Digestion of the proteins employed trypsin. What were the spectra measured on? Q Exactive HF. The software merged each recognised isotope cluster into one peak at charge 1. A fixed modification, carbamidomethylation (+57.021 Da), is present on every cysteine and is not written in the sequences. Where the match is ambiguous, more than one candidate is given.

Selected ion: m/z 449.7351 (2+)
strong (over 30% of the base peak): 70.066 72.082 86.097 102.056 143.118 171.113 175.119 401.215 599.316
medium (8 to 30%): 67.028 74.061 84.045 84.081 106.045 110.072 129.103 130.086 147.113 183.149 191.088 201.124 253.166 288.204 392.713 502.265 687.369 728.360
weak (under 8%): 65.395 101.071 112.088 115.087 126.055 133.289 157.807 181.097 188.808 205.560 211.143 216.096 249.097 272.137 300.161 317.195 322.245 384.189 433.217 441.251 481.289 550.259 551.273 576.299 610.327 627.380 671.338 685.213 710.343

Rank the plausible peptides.
GLEPTPER
Chance of being right: 99%

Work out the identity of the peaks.
- immonium P, 70.066
- immonium T, 74.061
- immonium E-H2O, 84.045
- immonium L/I, 86.097
- immonium E, 102.056
- immonium R-NH3, 112.088
- a2, 143.118
- b2, 171.113
- y1, 175.119
- y3-NH3, 384.189
- y3, 401.215
- y4, 502.265
- y5, 599.316
- y6-H2O, 710.343
- y6, 728.360

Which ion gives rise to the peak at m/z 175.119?
Identity of m/z 175.119: y1 - the last residue (R), charge 1+.

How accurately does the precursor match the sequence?
Theory gives m/z 449.7351; the error is then +0.1 ppm.